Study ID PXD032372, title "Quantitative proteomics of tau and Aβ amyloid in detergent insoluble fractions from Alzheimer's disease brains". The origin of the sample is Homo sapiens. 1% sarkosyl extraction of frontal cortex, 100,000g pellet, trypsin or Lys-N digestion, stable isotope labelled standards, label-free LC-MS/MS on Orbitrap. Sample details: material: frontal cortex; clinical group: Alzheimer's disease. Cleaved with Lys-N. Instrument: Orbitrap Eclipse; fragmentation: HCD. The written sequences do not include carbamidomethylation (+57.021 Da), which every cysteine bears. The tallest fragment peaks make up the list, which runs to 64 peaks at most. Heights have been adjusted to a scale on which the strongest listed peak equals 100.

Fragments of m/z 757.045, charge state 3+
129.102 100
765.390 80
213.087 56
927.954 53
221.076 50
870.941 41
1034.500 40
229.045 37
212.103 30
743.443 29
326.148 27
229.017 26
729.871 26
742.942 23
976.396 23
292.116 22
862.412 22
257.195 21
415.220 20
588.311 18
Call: KKPNTVSTSHSGSFAPNNPDLA 0.60 / none of these 0.40
Assignments:
m/z 129.102: b2++
m/z 212.103: int. PN
m/z 213.087: int. PD
m/z 257.195: b2
m/z 326.148: int. TSH
m/z 415.220: y4
m/z 729.871: b14++
m/z 765.390: b15++
m/z 862.412: b17-NH3++
m/z 870.941: b17++
m/z 927.954: b18++